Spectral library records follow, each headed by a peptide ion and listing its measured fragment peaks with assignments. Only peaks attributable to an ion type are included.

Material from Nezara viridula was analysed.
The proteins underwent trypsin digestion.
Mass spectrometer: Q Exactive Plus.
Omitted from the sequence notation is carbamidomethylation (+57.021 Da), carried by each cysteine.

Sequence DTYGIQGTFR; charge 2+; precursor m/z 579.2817
84.045 62 imm Q-NH3
86.097 366 imm L/I
120.081 308 imm F
136.075 999 imm Y
175.118 206 y1
189.087 223 a2
199.071 57 b2-H2O
217.081 171 b2
221.091 71 YG internal
362.134 146 b3-H2O
437.165 192 b4
471.241 96 y8^2
480.255 441 y4
591.286 109 y5-NH3
608.314 559 y5
721.396 199 y6
778.418 741 y7
941.478 263 y8
Reliability: 99%

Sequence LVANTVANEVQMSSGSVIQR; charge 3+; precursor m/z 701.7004
175.118 148 y1
185.164 310 a2
186.087 83 AN internal
213.159 281 b2
228.134 90 VQ internal
244.092 80 NE internal
303.177 136 y2
315.129 90 ANE internal
414.197 74 VANE internal
416.260 229 y3
499.288 112 b5
515.329 108 y4
537.769 100 y10-H2O^2
598.356 99 b6
602.365 177 y5
652.370 85 b7-NH3
659.382 619 y6
746.413 623 y7
815.437 76 y8-H2O
833.446 999 y8
894.466 75 b9-H2O
895.452 189 b9-NH3
912.477 350 b9
964.487 688 y9
994.519 106 b10-NH3
1011.542 80 b10
1075.525 133 y10-NH3
1092.546 518 y10
1139.606 78 b11
Reliability: 99%